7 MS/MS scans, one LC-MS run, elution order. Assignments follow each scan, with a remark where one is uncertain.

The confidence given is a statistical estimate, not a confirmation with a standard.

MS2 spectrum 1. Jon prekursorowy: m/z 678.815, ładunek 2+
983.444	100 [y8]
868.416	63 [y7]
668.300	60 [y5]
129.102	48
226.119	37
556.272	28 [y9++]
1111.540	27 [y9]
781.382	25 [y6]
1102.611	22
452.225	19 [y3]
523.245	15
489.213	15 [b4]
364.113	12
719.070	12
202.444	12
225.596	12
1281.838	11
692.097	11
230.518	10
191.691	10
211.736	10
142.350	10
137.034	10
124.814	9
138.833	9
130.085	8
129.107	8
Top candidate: MNKDSISEW(kyn)SR
Assignment confidence: 0.85
Molecular formula: C55H89N17O21S
Intensity explained: 55%

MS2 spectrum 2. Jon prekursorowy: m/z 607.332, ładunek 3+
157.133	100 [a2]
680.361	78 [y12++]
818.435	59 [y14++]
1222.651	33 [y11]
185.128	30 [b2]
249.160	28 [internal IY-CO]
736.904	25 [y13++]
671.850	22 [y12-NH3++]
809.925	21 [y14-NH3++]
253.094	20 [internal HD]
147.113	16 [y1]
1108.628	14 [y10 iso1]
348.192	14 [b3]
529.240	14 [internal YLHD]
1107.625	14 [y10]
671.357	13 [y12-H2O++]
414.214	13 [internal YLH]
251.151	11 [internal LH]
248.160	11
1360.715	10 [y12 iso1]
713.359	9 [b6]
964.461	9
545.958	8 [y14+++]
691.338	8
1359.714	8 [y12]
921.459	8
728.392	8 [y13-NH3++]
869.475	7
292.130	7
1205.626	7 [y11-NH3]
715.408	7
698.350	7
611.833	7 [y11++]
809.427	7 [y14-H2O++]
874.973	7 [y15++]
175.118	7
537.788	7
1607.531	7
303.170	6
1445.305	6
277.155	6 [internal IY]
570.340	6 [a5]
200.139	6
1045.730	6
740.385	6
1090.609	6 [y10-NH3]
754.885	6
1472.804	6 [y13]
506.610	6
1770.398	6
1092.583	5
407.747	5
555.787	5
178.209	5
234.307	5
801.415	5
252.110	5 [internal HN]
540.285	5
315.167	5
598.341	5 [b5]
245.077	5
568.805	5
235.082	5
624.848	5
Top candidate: AIYLHDKQT(-h2o)GTVHNLK
Assignment confidence: 0.10
Next best: AIYLHDKQTGT(-h2o)VHNLK 0.10; AIYLHD(-h2o)KQTGTVHNLK 0.10

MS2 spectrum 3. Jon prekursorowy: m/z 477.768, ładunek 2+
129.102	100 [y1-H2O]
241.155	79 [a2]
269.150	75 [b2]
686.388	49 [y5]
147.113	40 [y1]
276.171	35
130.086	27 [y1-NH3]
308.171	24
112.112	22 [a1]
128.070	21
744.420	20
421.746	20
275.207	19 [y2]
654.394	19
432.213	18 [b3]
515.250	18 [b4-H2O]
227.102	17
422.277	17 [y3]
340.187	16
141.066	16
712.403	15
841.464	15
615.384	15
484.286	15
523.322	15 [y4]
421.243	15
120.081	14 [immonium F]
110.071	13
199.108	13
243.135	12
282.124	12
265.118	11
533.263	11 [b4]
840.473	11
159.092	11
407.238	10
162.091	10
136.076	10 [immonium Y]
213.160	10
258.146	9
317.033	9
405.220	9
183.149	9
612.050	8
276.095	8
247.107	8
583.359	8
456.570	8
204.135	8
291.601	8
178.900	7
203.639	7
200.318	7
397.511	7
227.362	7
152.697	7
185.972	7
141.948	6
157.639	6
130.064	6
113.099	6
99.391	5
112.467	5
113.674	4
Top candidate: (+26)-IEYTFKK
Assignment confidence: 0.90
Intensity explained: 48%

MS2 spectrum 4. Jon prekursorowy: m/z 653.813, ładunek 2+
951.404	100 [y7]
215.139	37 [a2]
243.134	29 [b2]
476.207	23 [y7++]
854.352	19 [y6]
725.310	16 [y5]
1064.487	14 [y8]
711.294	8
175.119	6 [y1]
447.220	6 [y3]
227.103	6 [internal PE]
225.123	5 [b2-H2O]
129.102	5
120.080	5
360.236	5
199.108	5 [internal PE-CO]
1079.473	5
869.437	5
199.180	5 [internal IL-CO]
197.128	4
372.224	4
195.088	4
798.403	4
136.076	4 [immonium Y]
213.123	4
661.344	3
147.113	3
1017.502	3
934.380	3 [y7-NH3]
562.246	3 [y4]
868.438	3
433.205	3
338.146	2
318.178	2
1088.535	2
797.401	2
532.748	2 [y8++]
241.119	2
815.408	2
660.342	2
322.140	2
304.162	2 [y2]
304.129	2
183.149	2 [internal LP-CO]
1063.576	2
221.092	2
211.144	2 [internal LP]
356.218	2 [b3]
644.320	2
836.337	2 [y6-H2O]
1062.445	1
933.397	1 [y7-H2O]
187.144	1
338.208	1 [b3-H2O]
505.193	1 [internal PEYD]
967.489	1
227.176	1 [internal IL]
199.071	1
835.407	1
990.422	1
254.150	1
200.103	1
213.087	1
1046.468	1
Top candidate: EILPEYDE(me)ER
Assignment confidence: 0.45
Next best: EILPEYDEE(me)R 0.45

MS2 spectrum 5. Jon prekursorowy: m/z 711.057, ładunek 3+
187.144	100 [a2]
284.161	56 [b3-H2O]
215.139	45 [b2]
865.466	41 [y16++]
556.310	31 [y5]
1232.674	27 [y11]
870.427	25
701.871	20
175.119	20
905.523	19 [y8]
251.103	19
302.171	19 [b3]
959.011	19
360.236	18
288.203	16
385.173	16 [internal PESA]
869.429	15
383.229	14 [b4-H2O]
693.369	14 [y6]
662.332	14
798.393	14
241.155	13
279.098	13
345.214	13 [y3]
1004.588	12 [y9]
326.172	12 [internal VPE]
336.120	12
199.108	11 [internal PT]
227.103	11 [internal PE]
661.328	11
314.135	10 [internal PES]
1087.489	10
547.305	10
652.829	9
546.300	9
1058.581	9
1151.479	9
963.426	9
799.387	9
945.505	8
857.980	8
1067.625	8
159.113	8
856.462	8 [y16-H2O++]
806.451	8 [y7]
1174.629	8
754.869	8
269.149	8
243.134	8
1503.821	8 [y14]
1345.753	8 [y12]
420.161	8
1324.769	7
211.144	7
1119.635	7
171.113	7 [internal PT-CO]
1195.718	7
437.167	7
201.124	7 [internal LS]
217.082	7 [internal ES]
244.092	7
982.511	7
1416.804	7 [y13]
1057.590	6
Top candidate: TLSVPESAINNVVIHPNPTK isolated at M+1
Assignment confidence: 0.99
Molecular formula: C94H156N26O30
Intensity explained: 54%

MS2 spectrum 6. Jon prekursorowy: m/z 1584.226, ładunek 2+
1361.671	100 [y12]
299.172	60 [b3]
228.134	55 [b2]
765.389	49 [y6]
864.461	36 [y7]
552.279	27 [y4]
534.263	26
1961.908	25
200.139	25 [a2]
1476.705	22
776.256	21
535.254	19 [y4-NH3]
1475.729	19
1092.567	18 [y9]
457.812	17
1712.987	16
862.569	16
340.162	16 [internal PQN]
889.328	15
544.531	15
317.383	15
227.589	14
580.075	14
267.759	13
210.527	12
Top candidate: NIAISN(deam)GSEC(cam)GTPQNFNPGDDIVNVQYNK isolated at M+1
Assignment confidence: 0.75
Next best: NIAISNGSEC(cam)GTPQNFN(deam)PGDDIVNVQYNK isolated at M+1 0.10

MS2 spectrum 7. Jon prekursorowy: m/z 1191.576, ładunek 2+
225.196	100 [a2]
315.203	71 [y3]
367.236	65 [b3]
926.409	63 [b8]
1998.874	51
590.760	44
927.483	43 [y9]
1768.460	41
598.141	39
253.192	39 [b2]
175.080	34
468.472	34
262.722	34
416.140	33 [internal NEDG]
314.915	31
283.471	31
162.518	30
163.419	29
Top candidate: (+26)-LINEDGEEVMLDAPTGDELPAK
Assignment confidence: 0.40

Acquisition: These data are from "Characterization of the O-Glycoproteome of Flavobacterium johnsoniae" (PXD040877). The sample under study is from Flavobacterium johnsoniae UW101. Digestion protease: trypsin. Instrument = Orbitrap Fusion Lumos.